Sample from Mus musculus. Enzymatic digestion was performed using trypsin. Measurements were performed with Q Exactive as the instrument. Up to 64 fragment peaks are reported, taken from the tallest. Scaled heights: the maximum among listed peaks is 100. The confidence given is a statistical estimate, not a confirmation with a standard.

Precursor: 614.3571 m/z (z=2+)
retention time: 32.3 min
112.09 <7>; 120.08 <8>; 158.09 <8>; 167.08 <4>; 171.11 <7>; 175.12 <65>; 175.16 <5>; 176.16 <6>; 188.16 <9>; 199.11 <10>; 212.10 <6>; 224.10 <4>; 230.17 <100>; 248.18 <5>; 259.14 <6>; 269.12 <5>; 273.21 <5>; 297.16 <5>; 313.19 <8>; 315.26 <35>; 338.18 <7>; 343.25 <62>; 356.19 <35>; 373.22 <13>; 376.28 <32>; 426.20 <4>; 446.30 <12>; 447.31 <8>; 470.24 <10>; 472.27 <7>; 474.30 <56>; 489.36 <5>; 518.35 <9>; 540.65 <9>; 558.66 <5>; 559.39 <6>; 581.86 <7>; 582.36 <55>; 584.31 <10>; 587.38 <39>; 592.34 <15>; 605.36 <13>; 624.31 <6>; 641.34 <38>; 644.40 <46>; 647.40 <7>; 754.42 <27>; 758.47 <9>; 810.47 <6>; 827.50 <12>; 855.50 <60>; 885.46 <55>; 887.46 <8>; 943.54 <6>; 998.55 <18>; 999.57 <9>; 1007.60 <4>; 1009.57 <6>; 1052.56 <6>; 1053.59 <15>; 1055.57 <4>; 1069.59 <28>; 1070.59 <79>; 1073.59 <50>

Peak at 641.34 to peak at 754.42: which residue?
The gap equals 113.08 and corresponds to leucine or isoleucine (L/I), which has a residue mass of 113.08.

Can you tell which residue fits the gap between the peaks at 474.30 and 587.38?
Observed difference: 113.08. Matching residue: leucine or isoleucine (L/I). Residue mass: 113.08.

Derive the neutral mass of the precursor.
1226.700 Da, from (m/z − 1.00728) × 2.

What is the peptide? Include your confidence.
[+229.1629]-LMLGPNPTR (almost certain, 99%)

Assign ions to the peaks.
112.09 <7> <Imm-R-NH3>; 120.08 <8> <?>; 158.09 <8> <y1-NH3>; 167.08 <4> <?>; 171.11 <7> <int LG>; 175.12 <65> <y1>; 175.16 <5> <?>; 176.16 <6> <?>; 188.16 <9> <?>; 199.11 <10> <int PT>; 212.10 <6> <int PN>; 224.10 <4> <?>; 230.17 <100> <cleaved tag>; 248.18 <5> <?>; 259.14 <6> <y2-NH3>; 269.12 <5> <int GPN>; 273.21 <5> <?>; 297.16 <5> <?>; 313.19 <8> <?>; 315.26 <35> <a1>; 338.18 <7> <?>; 343.25 <62> <b1>; 356.19 <35> <y3-NH3>; 373.22 <13> <y3>; 376.28 <32> <?>; 426.20 <4> <?>; 446.30 <12> <a2>; 447.31 <8> <?>; 470.24 <10> <y4-NH3>; 472.27 <7> <?>; 474.30 <56> <b2>; 489.36 <5> <?>; 518.35 <9> <?>; 540.65 <9> <?>; 558.66 <5> <?>; 559.39 <6> <a3>; 581.86 <7> <?>; 582.36 <55> <?>; 584.31 <10> <y5>; 587.38 <39> <b3>; 592.34 <15> <?>; 605.36 <13> <parent-H2O^2>; 624.31 <6> <y6-NH3>; 641.34 <38> <y6>; 644.40 <46> <b4>; 647.40 <7> <?>; 754.42 <27> <y7>; 758.47 <9> <?>; 810.47 <6> <?>; 827.50 <12> <a6>; 855.50 <60> <b6>; 885.46 <55> <y8>; 887.46 <8> <?>; 943.54 <6> <?>; 998.55 <18> <?>; 999.57 <9> <?>; 1007.60 <4> <?>; 1009.57 <6> <?>; 1052.56 <6> <?>; 1053.59 <15> <?>; 1055.57 <4> <?>; 1069.59 <28> <?>; 1070.59 <79> <?>; 1073.59 <50> <?>

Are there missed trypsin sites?
No, none.

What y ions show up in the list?
y1, y3, y5, y6, y7 and y8.

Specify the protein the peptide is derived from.
RIKEN cDNA 2410002F23 gene (2410002F23Rik, Q3TE80), residues 208 to 216.

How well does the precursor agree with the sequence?
The calculated m/z is 614.3577, so the error is -1.0 ppm.